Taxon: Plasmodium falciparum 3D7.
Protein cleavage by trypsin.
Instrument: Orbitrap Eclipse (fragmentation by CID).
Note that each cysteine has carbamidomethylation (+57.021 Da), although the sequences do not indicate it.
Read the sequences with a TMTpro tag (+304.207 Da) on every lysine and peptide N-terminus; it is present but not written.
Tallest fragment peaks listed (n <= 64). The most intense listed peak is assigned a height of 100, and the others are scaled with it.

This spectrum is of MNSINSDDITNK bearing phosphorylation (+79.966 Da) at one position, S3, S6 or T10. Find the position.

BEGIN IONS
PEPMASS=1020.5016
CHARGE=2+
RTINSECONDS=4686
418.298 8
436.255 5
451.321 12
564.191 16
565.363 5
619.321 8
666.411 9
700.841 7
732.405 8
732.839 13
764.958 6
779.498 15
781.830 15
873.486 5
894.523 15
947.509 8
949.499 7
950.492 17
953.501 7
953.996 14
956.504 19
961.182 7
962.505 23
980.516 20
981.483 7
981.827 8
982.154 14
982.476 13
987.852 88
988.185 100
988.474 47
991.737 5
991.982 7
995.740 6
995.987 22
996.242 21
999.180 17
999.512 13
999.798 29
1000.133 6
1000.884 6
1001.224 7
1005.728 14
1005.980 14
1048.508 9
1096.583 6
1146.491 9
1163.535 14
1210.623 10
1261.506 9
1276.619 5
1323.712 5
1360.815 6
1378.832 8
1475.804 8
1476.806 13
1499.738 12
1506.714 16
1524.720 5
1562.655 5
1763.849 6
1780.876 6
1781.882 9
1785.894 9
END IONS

The site that agrees with y7 at 1096.583, y8 at 1210.623 and y9 at 1323.712 is S3 and not S6. A fit to y4 at 779.498, y5 at 894.523 and y8 at 1210.623 is obtained with S3 and not with T10. The modification lies on S3, hence MNS[+79.9663]INSDDITNK.

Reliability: confident
Peak assignments: 436.255 (b1), 451.321 (y1), 565.363 (y2), 619.321 (b3-98), 666.411 (y3), 732.405 (b4-98), 779.498 (y4), 894.523 (y5), 1048.508 (b7-98), 1096.583 (y7), 1146.491 (b7), 1163.535 (b8-98), 1210.623 (y8), 1261.506 (b8), 1276.619 (b9-98), 1323.712 (y9)